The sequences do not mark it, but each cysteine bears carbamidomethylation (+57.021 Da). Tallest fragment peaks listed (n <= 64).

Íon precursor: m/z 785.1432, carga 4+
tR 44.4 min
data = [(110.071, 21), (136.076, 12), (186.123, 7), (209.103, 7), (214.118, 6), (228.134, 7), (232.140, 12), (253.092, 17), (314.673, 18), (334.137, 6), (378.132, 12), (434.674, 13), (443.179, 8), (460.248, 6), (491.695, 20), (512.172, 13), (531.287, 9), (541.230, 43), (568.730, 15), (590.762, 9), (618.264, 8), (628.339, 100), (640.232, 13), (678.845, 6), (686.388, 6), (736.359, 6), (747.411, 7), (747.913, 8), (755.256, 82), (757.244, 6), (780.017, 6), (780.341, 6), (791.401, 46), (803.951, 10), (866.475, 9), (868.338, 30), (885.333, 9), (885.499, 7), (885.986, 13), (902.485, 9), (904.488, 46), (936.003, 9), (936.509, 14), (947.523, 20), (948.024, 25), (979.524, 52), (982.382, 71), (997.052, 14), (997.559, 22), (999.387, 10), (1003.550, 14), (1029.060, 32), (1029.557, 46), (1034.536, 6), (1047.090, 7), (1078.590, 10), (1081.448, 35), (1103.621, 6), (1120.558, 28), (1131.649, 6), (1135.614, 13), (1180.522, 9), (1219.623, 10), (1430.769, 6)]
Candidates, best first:
#1 HDSGDQDINVVSTYISKM[+15.9949]KVIYPAVEGR, firm, 99%
Molecular formula: C136H217N37O46S
Share of listed intensity explained: 83%
Precursor neutral mass: 3136.544 Da
Order taken from the database: H1-D2, S3-D5, T13-Y14, S16-M18, V25-E26, G27-R28
Peak annotations: y6 628.339, b7 755.256, b9 982.382, y17++ 979.524, y18++ M+1 1029.557, y8 904.488, y7 791.401, b10++ 541.230, b10 1081.448, y18++ 1029.060, b8 868.338, y17-CH4SO++ M+1 948.024, y18-CH4SO++ M+1 997.559, H immonium 110.071, b9++ 491.695, y17-CH4SO++ 947.523, y6++ 314.673, b2 253.092, y9 1003.550, y16++ M+1 936.509, y18-CH4SO++ 997.052, b8++ 434.674, b5 512.172, b6 640.232, y20++ 1135.614, b7++ 378.132, Y immonium 136.076, y2 232.140, y19++ 1078.590, y14++ 803.951, y5 531.287, b11 1180.522, y16++ 936.003, b11++ 590.762, y13++ M+1 747.913, y13++ 747.411, internal NV-CO 186.123, internal IN 228.134, y10 1131.649, y4 460.248, internal NV 214.118

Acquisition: The sample derives from Homo sapiens. Digestion enzyme: trypsin. Fragmentation | HCD.